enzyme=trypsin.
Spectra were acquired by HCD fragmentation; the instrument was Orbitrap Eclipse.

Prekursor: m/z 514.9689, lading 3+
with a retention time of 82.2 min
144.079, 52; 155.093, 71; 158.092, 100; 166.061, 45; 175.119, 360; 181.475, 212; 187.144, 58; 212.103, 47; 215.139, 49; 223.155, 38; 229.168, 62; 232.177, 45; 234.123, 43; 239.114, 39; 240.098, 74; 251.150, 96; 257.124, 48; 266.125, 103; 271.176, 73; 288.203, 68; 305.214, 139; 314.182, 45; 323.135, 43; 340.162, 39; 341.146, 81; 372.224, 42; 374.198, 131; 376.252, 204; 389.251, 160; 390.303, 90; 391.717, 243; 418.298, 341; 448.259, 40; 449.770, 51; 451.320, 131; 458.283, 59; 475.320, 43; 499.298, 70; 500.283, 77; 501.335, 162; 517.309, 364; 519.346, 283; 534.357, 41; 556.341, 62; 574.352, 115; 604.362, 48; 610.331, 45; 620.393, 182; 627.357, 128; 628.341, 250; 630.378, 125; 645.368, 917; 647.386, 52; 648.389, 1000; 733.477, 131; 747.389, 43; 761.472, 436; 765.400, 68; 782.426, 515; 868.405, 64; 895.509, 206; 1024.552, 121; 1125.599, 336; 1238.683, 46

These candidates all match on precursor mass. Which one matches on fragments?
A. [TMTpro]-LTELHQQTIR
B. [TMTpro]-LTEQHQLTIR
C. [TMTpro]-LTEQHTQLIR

Candidate A.

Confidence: 99%
Peak labels: 158.092 y1-NH3, 175.119 y1, 187.144 internal TI-CO, 215.139 internal TI, 223.155 internal LH-CO, 251.150 internal LH, 257.124 internal QQ, 266.125 internal HQ, 271.176 y2-NH3, 288.203 y2, 305.214 intact tag, 314.182 y5-H2O 2+, 372.224 y3-NH3, 389.251 y3, 390.303 a1, 391.717 y6 2+, 418.298 b1, 448.259 y7 2+, 449.770 b5 2+, 499.298 y4-H2O, 500.283 y4-NH3, 501.335 b2-H2O, 517.309 y4, 519.346 b2, 620.393 a3, 627.357 y5-H2O, 630.378 b3-H2O, 645.368 y5, 648.389 b3, 733.477 a4, 761.472 b4, 765.400 y6-NH3, 782.426 y6, 895.509 y7, 1024.552 y8, 1125.599 y9